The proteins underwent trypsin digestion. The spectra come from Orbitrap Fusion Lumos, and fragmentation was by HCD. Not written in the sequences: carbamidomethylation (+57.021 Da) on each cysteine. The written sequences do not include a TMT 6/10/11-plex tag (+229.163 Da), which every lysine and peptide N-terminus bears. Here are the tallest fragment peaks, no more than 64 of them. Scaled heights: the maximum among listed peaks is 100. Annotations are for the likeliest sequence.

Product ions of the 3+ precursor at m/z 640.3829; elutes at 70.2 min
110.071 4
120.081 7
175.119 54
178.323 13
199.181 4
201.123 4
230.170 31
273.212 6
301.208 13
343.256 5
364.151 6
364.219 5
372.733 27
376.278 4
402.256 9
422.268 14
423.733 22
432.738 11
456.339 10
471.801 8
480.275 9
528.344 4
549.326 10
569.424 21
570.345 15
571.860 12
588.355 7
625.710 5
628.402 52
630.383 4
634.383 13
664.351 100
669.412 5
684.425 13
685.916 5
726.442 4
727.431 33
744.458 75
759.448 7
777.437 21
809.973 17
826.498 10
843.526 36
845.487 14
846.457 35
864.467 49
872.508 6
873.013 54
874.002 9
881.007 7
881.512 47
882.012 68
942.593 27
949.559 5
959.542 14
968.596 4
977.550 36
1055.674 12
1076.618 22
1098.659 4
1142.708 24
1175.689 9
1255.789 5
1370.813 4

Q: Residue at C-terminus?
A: Arginine [R].

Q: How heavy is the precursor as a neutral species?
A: Using (m/z − 1.00728) × 3, the mass is 1918.127 Da.

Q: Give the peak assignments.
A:
175.119 y1 +R
744.458 y4 +PKD
372.733 y4 2+
843.526 y5 +V
422.268 y5 2+
942.593 y6 +V
471.801 y6 2+
1055.674 y7 +L
528.344 y7 2+
1142.708 y8 +S
571.860 y8 2+
1255.789 y9 +I
628.402 y9 2+
1370.813 y10 +D
685.916 y10 2+
759.448 y11 2+ +F
809.973 y12 2+ +T
301.208 b1 +A
402.256 b2 +T
549.326 b3 +F
664.351 b4 +D
777.437 b5 +I
864.467 b6 +S
977.550 b7 +L
1076.618 b8 +V
1175.689 b9 +V
873.013 b12 2+ +PKD
630.383 y3-NH3
726.442 y4-H2O
727.431 y4-NH3
364.219 y4-NH3 2+
826.498 y5-NH3
846.457 b6-H2O
959.542 b7-H2O
273.212 a1
949.559 a7
634.383 p-H2O 3+
201.123 int IS
364.151 int TFD
570.345 int PKD
669.412 int VPKD
120.081 immonium F
230.170 cleaved tag

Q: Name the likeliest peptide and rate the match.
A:
1. ATFDISLVVPKDR [near certain]

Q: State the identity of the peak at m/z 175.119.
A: Assignment for m/z 175.119: y1, i.e. the last residue (R), charge 1+.

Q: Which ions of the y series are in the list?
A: y1, y4, y5, y6, y7, y8, y9, y10, y11 and y12.

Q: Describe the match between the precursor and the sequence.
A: The m/z calculates to 640.3837, so the error is -1.3 ppm.